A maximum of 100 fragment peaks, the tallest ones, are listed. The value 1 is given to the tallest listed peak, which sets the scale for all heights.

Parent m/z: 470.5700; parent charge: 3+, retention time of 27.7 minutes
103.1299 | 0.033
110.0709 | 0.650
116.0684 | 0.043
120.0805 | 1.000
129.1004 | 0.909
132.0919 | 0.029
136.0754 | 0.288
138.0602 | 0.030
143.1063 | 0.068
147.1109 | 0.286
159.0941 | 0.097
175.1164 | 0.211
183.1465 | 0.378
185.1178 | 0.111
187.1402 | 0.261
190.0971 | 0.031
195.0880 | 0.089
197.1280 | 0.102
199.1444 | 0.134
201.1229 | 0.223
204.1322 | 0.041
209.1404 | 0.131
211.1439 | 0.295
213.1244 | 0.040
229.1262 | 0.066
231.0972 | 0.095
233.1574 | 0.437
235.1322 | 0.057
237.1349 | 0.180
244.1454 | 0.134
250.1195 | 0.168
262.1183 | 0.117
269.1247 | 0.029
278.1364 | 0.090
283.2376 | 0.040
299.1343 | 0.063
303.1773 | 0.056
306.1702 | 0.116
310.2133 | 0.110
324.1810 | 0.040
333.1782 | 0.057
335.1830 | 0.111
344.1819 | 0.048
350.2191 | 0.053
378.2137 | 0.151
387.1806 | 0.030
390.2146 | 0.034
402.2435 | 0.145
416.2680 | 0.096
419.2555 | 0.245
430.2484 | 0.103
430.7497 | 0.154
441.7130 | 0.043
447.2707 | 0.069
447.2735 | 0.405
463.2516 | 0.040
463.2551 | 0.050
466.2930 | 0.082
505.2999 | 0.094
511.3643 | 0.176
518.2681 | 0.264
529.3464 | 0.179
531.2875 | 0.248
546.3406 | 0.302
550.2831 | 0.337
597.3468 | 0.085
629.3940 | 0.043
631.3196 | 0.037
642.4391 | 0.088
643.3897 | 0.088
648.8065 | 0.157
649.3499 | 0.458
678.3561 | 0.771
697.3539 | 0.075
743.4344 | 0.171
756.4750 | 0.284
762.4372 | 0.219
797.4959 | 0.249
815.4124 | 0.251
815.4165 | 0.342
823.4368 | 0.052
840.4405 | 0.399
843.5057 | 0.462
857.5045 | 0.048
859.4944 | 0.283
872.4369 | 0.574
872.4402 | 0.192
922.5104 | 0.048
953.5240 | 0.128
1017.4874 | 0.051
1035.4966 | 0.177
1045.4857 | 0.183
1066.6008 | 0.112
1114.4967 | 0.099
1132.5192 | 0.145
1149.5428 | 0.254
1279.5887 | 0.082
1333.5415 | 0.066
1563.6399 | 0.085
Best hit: LFNYGHFEVQR (very strong, 99%)
Chemical formula: C66H92N18O17
Monoisotopic mass: 1408.6888 Da
Intensity explained: 29%
Cleavages seen: 10 of 10
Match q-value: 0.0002
Precursor neutral mass: 1408.688 Da
Residues the ladder does not order: none
What each peak is:
- immonium F, 120.0805
- y5, 678.3561
- immonium H, 110.0709
- y7, 872.4369
- y6, 815.4165
- immonium Y, 136.0754
- y9, 1149.5428
- y4, 531.2875
- y1, 175.1164
- y8, 1035.4966
- y10++, 648.8065
- y9-NH3, 1132.5192
- y3, 402.2435
- y10-NH3, 1279.5887
- y2, 303.1773
- y8-H2O, 1017.4874
Probably co-isolated: ITELLPSHPQFK (3+), giving y1 147.1109, b3 344.1819, y7 840.4405, y8 953.5240, y9 1066.6008

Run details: Proteolytic enzyme: trypsin.